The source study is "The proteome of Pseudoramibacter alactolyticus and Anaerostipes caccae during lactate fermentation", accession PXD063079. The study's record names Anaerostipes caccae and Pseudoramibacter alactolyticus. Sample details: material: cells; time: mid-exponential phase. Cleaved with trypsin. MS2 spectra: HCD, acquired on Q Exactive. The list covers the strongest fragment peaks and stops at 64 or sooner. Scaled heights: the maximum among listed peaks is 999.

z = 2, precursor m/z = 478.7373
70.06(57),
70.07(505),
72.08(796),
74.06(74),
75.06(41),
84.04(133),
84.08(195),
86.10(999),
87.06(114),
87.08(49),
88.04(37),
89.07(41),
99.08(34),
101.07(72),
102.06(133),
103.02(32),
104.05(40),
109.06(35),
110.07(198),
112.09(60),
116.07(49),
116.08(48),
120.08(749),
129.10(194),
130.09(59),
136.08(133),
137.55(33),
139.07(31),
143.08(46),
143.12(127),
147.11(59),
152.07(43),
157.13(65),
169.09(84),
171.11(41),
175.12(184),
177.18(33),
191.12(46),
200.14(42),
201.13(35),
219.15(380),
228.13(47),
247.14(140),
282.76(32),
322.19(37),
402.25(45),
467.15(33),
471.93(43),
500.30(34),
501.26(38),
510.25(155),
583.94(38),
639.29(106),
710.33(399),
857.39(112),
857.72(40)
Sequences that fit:
1. VFAEGMFR, probability 0.99
Mods: none
Elemental formula: C44H65N11O11S
Theoretical neutral mass: 955.4586 Da
Mass error: +1.5 ppm
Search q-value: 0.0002
Precursor neutral mass: 955.460 Da
What each peak is: immonium V 72.08; immonium E-H2O 84.04; immonium E 102.06; immonium M 104.05; immonium R-NH3 112.09; immonium F 120.08; y1 175.12; a2 219.15; b2 247.14; y2 322.19; y4 510.25; y5 639.29; y6 710.33; y7 857.39